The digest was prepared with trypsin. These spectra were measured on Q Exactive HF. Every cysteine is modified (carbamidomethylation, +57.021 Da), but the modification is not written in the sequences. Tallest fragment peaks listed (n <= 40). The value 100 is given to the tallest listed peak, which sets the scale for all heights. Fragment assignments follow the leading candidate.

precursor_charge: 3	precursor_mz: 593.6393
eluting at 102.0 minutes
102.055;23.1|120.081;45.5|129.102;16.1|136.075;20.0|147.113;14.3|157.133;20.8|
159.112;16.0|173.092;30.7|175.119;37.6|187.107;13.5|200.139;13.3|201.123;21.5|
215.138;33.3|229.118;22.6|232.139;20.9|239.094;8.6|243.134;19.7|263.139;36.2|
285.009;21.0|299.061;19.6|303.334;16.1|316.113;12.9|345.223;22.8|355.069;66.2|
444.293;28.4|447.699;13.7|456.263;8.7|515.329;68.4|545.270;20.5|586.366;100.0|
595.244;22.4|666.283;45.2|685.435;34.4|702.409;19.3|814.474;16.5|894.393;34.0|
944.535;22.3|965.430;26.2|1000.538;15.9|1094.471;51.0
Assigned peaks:
175.119: y1
232.139: y2
345.223: y3
444.293: y4
515.329: y5
586.366: y6
685.435: y7
814.474: y8
1000.538: y10
595.244: b6
666.283: b7
894.393: b9
447.699: b9++
965.430: b10
1094.471: b11
201.123: internal LD-CO
229.118: internal LD
316.113: internal DAE
102.055: imm E
ID: HTGPSDALDAEVAAVIGR 99%
Elemental formula: C75H123N23O27 | Calculated mass: 1777.8959 Da | Error: +0.1 ppm | Matched intensity: 56% | Bonds covered: 12 of 17 | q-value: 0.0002 | Observed mass: 1777.896 Da | Residues the ladder does not order: H1-D6